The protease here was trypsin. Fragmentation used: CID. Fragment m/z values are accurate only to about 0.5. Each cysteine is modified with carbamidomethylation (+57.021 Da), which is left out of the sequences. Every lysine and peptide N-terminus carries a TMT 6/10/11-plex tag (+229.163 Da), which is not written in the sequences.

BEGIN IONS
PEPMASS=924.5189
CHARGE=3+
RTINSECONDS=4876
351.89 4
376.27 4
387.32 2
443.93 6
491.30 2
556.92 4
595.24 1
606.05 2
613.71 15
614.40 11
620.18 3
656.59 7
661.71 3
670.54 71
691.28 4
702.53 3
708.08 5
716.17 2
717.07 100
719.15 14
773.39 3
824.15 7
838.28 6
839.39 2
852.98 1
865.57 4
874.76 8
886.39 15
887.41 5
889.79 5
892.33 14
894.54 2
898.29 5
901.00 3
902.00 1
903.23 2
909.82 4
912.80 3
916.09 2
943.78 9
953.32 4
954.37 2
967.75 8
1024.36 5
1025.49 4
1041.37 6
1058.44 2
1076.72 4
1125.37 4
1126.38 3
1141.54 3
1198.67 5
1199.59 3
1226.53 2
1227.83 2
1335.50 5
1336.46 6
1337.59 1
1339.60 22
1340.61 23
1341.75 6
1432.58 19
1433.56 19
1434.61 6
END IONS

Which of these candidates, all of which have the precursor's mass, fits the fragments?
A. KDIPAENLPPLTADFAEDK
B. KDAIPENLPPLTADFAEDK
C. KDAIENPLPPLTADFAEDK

B. Matched ions (b and y): 30 for A, 33 for B and 31 for C.

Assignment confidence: very strong
Explained peaks: 376.27 y1 +K | 491.30 y2 +D | 620.18 y3 +E | 691.28 y4 +A | 838.28 y5 +F | 953.32 y6 +D | 1024.36 y7 +A | 1125.37 y8 +T | 1335.50 y10 +PL | 1432.58 y11 +P | 717.07 y11^2 | 943.78 y15^2 | 886.39 b4 | 1226.53 b7 +PEN | 613.71 b7^2 | 1339.60 b8 +L | 670.54 b8^2 | 719.15 b9^2 +P | 909.82 b13^2 | 967.75 b14^2 +D | 901.00 b13-H2O^2 | 839.39 y5+i | 887.41 b4+i | 954.37 y6+i | 1025.49 y7+i | 1126.38 y8+i | 1433.56 y11+i